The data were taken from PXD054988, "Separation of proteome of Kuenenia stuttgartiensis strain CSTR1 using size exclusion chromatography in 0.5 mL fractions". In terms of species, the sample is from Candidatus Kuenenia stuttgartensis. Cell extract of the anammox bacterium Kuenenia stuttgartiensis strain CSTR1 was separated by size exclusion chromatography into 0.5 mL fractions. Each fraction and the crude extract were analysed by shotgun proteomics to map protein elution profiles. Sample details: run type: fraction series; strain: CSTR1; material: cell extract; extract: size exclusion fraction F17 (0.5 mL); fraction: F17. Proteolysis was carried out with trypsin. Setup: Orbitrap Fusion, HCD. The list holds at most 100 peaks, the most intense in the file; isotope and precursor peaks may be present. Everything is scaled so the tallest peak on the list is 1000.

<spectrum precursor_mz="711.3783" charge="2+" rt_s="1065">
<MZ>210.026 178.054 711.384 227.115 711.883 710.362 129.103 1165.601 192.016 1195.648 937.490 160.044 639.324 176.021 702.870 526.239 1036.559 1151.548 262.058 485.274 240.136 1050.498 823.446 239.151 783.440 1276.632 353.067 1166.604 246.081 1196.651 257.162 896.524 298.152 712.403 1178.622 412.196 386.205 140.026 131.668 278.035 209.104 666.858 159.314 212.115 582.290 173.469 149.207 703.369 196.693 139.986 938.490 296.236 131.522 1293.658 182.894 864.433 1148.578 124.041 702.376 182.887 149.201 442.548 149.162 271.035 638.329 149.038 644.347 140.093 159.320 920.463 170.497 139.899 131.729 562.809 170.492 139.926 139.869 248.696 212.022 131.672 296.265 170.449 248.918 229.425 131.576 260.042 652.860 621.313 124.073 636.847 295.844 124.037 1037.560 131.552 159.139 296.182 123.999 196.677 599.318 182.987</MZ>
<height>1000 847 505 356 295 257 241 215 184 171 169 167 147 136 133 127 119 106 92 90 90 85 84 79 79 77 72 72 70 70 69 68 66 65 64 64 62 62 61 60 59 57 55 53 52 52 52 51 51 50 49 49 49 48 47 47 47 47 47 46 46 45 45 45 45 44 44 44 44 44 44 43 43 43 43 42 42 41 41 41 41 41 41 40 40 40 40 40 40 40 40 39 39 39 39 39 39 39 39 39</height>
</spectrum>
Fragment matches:
* 227.115 = y2
* 298.152 = y3
* 412.196 = y4
* 526.239 = y5
* 639.324 = y6
* 823.446 = y8
* 937.490 = y9
* 1036.559 = y10
* 1165.601 = y11
* 1293.658 = y12
* 257.162 = b2
* 386.205 = b3
* 485.274 = b4
* 599.318 = b5
* 783.440 = b7
* 896.524 = b8
* 562.809 = b10²⁺
* 1195.648 = b11
* 666.858 = b12²⁺
* 209.104 = y2-H2O
* 920.463 = y9-NH3
* 1148.578 = y11-NH3
* 1276.632 = y12-NH3
* 638.329 = y12-H2O²⁺
* 239.151 = b2-H2O
* 240.136 = b2-NH3
* 582.290 = b5-NH3
* 1178.622 = b11-NH3
* 702.376 = parent-H2O²⁺
* 702.870 = parent-NH3²⁺
* 711.384 = parent²⁺
* 703.369 = parent-NH3²⁺+i
* 711.883 = parent²⁺+i
* 938.490 = y9+i
* 1037.560 = y10+i
* 1166.604 = y11+i
* 1196.651 = b11+i
Top hit: KQEVNIALNNAHA
P(correct): 0.99
Alternative assignments: none close
Calculated mass: 1420.7423 Da | Matched intensity: 41% | Order taken from the database: I6-A7